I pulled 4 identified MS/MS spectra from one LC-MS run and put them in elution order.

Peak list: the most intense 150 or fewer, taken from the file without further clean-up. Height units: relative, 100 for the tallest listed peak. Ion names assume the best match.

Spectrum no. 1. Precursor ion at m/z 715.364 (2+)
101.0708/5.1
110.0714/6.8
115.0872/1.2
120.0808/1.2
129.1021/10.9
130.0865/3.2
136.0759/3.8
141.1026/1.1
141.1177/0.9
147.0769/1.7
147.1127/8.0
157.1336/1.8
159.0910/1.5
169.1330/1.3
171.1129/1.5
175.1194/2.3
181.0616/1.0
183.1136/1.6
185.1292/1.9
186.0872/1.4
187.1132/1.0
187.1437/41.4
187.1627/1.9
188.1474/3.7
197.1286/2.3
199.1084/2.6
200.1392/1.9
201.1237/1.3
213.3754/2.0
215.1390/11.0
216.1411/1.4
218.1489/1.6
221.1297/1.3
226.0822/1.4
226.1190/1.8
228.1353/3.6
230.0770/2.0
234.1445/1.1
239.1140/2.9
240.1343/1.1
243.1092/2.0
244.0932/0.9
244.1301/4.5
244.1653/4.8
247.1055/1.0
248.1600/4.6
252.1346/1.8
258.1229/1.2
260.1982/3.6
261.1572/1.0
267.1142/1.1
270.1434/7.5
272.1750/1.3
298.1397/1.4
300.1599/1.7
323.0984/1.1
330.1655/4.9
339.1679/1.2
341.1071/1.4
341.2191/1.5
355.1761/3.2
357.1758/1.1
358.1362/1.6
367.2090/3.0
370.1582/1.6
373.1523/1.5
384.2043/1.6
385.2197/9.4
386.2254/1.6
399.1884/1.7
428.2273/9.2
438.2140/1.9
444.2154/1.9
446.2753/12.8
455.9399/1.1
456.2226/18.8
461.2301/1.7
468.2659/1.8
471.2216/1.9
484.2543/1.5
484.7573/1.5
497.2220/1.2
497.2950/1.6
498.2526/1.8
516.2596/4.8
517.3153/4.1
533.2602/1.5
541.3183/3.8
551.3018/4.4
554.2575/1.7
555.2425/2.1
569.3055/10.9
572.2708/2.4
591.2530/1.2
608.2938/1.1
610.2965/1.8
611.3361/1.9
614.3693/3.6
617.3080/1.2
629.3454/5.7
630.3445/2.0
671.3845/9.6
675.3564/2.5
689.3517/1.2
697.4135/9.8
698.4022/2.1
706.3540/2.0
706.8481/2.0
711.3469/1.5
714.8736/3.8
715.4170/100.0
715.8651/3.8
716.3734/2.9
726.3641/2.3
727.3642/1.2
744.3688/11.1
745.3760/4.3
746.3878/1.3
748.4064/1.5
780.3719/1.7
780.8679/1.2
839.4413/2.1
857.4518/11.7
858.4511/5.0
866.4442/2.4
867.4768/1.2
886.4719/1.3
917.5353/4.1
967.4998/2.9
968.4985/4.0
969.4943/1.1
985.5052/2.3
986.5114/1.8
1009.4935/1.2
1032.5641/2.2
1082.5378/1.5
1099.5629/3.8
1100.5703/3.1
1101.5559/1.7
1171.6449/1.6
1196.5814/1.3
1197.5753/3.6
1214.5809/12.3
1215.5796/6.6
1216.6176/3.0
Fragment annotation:
  147.11 y1 +K
  248.16 y2 +T
  385.22 y3 +H
  516.26 y4 +M
  629.35 y5 +L
  744.37 y6 +D
  857.45 y7 +L
  985.51 y8 +Q
  1099.56 y9 +N
  1214.58 y10 +D
  215.14 b2 +TL
  330.17 b3 +D
  572.27 b5 +NQ
  129.10 y1-H2O
  130.09 y1-NH3
  367.21 y3-H2O
  498.25 y4-H2O
  611.34 y5-H2O
  726.36 y6-H2O
  839.44 y7-H2O
  967.50 y8-H2O
  968.50 y8-NH3
  484.25 y8-H2O++
  1082.54 y9-NH3
  1196.58 y10-H2O
  197.13 b2-H2O
  554.26 b5-H2O
  555.24 b5-NH3
  187.14 a2
  706.35 p-NH3++
  230.08 int. DN
  239.11 int. HT
  243.11 int. NQ
  357.18 int. QLD
  358.14 int. DNQ
  471.22 int. LDNQ
  101.07 imm(Q)
  110.07 imm(H)
  188.15 a2 isotope
  216.14 b2 isotope
  386.23 y3 isotope
  484.76 y8-H2O++ isotope
  630.34 y5 isotope
  727.36 y6-H2O isotope
  745.38 y6 isotope
  858.45 y7 isotope
  969.49 y8-NH3 isotope
  986.51 y8 isotope
  1100.57 y9 isotope
  1197.58 y10-H2O isotope
  1215.58 y10 isotope
Sequence: TLDNQLDLMHTK isolated at M+1 99%
Matched intensity: 41% | Cleavages seen: 10 of 11 | Precursor neutral mass: 1428.713 Da (M+1 peak)

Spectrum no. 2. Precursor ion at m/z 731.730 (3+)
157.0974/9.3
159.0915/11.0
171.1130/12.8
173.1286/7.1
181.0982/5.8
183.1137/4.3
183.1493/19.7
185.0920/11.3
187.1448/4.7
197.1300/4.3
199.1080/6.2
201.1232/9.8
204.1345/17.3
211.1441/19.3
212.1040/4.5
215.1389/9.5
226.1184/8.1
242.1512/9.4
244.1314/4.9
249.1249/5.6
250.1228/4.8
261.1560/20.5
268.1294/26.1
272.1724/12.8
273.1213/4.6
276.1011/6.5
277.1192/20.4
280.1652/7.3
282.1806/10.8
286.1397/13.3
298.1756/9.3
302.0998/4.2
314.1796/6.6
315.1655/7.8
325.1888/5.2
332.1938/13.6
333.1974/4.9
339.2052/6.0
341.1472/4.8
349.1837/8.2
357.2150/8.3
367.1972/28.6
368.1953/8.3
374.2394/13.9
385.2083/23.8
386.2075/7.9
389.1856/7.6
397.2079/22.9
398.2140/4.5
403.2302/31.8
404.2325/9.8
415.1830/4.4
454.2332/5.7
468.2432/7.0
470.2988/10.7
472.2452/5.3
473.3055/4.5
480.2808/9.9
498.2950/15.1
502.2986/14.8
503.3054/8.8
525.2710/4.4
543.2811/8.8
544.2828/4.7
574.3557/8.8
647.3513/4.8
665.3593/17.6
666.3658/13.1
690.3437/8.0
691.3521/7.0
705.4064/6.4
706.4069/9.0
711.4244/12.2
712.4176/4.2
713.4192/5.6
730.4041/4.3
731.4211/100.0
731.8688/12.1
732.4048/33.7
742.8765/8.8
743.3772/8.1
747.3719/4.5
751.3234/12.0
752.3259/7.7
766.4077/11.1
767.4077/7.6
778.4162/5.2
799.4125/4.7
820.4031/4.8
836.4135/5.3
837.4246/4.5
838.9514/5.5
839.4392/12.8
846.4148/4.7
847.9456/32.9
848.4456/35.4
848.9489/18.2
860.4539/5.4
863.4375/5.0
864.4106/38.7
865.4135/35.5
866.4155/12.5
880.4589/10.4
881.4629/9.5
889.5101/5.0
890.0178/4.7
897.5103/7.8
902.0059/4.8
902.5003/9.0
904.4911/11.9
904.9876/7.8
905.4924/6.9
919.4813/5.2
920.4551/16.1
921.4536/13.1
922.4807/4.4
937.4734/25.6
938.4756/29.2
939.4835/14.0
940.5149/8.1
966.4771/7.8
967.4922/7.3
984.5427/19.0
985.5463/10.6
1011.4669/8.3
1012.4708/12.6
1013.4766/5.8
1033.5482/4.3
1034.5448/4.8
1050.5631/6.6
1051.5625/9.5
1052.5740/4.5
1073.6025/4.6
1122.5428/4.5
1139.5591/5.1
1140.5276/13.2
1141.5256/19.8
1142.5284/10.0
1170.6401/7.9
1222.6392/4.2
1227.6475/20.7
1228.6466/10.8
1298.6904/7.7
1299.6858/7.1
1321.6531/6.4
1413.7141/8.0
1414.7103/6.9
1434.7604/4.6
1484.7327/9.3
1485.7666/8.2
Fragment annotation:
  261.16 y2 +NK
  374.24 y3 +I
  473.31 y4 +V
  574.36 y5 +T
  711.42 y6 +H
  897.51 y8 +SV
  984.54 y9 +S
  1170.64 y10 +W
  1227.65 y11 +G
  1298.69 y12 +A
  1413.71 y13 +D
  1484.73 y14 +A
  742.88 y14++
  799.41 y15++ +L
  847.95 y16++ +P
  904.49 y17++ +L
  185.09 b2 +SP
  286.14 b3 +T
  385.21 b4 +V
  498.30 b5 +L
  244.13 y2-NH3
  357.22 y3-NH3
  838.95 y16-H2O++
  839.44 y16-NH3++
  268.13 b3-H2O
  367.20 b4-H2O
  480.28 b5-H2O
  157.10 a2
  470.30 a5
  280.17 int. PTV-H2O
  282.18 int. PLA
  298.18 int. PTV
  397.21 int. PLAD
  468.24 int. PLADA
  159.09 imm(W)
  398.21 int. PLAD isotope
  743.38 y14++ isotope
  848.45 y16++ isotope
  848.95 y16++ 2nd isotope
  904.99 y17++ isotope
  905.49 y17++ 2nd isotope
  985.55 y9 isotope
  1228.65 y11 isotope
  1299.69 y12 isotope
  1414.71 y13 isotope
Sequence: SPTVLPLADAGWSSVHTVINK isolated at M+1 99%
Matched intensity: 34% | Cleavages seen: 17 of 20 | Precursor neutral mass: 2192.168 Da (M+1 peak)

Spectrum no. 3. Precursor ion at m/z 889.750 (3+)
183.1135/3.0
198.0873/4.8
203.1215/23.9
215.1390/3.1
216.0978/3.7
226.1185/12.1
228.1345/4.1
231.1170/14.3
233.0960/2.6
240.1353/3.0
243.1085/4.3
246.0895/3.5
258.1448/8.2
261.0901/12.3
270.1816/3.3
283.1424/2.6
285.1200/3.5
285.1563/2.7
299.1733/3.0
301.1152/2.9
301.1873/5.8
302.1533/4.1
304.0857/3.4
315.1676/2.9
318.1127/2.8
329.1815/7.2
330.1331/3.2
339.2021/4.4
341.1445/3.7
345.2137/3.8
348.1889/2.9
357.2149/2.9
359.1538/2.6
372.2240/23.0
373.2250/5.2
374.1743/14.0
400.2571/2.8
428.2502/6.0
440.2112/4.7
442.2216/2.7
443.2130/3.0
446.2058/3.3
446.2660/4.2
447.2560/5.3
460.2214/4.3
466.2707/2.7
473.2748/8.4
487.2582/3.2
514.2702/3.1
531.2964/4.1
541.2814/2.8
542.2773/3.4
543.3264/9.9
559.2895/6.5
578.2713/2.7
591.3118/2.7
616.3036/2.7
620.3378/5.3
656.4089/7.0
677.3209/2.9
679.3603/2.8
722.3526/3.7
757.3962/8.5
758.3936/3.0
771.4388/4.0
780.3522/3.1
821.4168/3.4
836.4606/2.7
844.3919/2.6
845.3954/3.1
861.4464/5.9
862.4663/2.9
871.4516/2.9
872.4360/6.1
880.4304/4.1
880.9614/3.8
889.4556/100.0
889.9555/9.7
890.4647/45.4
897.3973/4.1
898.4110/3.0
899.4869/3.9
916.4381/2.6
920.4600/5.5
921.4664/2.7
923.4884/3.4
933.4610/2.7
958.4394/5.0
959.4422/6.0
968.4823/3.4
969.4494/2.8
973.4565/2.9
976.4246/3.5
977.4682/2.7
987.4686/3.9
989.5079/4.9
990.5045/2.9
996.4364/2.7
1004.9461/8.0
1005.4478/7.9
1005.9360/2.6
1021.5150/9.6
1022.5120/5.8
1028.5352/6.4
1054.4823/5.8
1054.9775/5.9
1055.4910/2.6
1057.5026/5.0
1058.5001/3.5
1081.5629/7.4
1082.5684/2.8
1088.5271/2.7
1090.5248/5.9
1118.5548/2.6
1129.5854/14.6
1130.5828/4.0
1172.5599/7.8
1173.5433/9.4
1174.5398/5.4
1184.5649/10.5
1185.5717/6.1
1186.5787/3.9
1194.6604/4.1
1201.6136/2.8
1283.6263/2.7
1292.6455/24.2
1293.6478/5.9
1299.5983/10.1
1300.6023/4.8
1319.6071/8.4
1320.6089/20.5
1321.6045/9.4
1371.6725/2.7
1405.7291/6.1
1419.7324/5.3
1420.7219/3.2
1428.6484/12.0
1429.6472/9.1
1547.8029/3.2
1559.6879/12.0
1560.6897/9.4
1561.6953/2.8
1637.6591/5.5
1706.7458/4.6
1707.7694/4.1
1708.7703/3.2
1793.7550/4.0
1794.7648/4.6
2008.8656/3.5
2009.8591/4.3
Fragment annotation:
  372.22 y3 +PQK
  473.27 y4 +T
  620.34 y5 +F
  757.40 y6 +H
  920.46 y7 +Y
  1021.52 y8 +T
  1184.56 y9 +Y
  1299.60 y10 +D
  1428.65 y11 +E
  1559.69 y12 +M
  780.35 y12++
  1706.75 y13 +F
  1793.76 y14 +S
  897.40 y14++
  976.42 y16++ +GT
  2008.87 y17 +G
  1004.95 y17++
  1054.48 y18++ +V
  231.12 b2 +VM
  302.15 b3 +A
  446.21 b5 +SG
  559.29 b6 +L
  258.14 y2-NH3
  228.13 y4-H2O++
  996.44 y17-NH3++
  541.28 b6-H2O
  203.12 a2
  531.30 a6
  198.09 int. ASG-H2O
  216.10 int. ASG
  270.18 int. GLV
  315.17 int. VGGT
  329.18 int. ASGL
  357.21 int. SGLV
  373.23 y3 isotope
  758.39 y6 isotope
  921.47 y7 isotope
  1005.45 y17++ isotope
  1022.51 y8 isotope
  1054.98 y18++ isotope
  1185.57 y9 isotope
  1186.58 y9 2nd isotope
  1300.60 y10 isotope
  1429.65 y11 isotope
  1560.69 y12 isotope
  1561.70 y12 2nd isotope
  1794.76 y14 isotope
  2009.86 y17 isotope
Sequence: VMASGLVGGTSFMEDYTYHFTPQK isolated at M+1 99%
Matched intensity: 34% | Cleavages seen: 18 of 23 | Precursor neutral mass: 2666.228 Da (M+1 peak)

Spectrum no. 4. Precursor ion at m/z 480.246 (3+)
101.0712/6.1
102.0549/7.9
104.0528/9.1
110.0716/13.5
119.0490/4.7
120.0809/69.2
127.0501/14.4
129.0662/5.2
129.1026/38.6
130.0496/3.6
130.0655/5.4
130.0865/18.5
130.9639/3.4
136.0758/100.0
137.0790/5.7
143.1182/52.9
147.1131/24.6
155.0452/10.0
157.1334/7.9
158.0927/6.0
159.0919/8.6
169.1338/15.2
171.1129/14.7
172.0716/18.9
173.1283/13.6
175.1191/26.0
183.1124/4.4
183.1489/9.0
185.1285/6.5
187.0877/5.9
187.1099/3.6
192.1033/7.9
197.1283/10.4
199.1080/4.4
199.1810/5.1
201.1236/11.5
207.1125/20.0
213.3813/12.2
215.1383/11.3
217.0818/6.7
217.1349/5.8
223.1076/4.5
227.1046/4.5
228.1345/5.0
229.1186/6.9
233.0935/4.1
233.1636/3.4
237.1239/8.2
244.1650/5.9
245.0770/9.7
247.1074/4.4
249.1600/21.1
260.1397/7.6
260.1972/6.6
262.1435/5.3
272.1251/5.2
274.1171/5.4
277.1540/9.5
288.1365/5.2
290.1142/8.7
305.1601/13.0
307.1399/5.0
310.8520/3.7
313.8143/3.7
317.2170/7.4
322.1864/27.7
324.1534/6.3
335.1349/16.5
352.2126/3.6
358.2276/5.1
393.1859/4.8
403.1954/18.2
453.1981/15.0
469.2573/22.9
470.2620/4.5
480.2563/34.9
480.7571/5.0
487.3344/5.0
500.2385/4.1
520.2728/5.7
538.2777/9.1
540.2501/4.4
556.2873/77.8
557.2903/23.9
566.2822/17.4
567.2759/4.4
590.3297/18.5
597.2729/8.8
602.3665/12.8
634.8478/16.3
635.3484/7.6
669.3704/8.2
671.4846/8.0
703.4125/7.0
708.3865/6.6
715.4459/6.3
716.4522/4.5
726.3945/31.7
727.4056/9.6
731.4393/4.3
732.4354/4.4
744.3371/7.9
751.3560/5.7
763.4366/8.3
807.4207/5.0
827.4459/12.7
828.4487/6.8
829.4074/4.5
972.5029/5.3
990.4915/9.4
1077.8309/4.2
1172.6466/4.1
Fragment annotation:
  175.12 y1 +R
  322.19 y2 +F
  469.26 y3 +F
  556.29 y4 +S
  669.37 y5 +L
  726.39 y6 +G
  827.45 y7 +T
  990.49 y8 +Y
  172.07 b2 +GN
  335.13 b3 +Y
  158.09 y1-NH3
  305.16 y2-NH3
  538.28 y4-H2O
  708.39 y6-H2O
  972.50 y8-H2O
  155.05 b2-NH3
  307.14 a3
  120.08 imm(F)
  136.08 imm(Y)
  137.08 imm(Y) isotope
  470.26 y3 isotope
  557.29 y4 isotope
  828.45 y7 isotope
Sequence: GNYIYTGLSFFR isolated at M+1 99%
Matched intensity: 39% | Cleavages seen: 10 of 11 | Precursor neutral mass: 1437.716 Da (M+1 peak)

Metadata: Taxonomy: Maribacter sp. MAR_2009_72. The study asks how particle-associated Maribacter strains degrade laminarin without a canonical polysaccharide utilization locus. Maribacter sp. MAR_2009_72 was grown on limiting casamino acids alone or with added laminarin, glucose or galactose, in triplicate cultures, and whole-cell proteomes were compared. Sample details: strain: MAR_2009_72 (DSM 29384); material: cells; medium: HaHa_100V with 0.3 g/L casamino acids; treatment: galactose; dose: 2 g/L; time: harvest at OD600 0.25. The sample was digested using trypsin. Fragmentation: HCD; instrument: Q Exactive HF.